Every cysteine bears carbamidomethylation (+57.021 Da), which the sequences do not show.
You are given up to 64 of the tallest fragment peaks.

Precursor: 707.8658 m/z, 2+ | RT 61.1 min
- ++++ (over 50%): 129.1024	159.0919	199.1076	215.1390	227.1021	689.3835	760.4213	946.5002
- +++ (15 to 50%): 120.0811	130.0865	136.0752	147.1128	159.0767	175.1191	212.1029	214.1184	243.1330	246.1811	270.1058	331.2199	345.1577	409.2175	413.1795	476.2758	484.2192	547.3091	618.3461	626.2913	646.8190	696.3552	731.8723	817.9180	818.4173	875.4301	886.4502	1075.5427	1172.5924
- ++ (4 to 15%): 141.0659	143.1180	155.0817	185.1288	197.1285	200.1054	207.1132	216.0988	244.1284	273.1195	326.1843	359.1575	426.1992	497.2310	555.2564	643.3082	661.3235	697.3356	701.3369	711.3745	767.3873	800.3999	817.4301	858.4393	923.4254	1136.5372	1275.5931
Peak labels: 147.1128 is y1 +K; 246.1811 is y2 +V; 476.2758 is y4 +TE; 547.3091 is y5 +A; 618.3461 is y6 +A; 689.3835 is y7 +A; 760.4213 is y8 +A; 946.5002 is y9 +W; 1075.5427 is y10 +E; 1172.5924 is y11 +P; 243.1330 is b2 +LE; 129.1024 is y1-18; 130.0865 is y1-17; 215.1390 is a2; 214.1184 is internal AAA; 244.1284 is internal AAT; 413.1795 is internal PEW; 484.2192 is internal PEWA; 555.2564 is internal PEWAA; 626.2913 is internal PEWAAA; 159.0919 is immonium W
ID: LEPEWAAAATEVK, confident, 99%
Precursor error: +2.2 ppm | Share of listed intensity explained: 46% | Bond coverage: 10 of 12 | Observed mass: 1413.717 Da

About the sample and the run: The sample is from Mus musculus. Sample conditions: material: prostate; treatment: untreated; time: 8 weeks. Digest: trypsin. Recorded with HCD fragmentation (instrument: Q Exactive).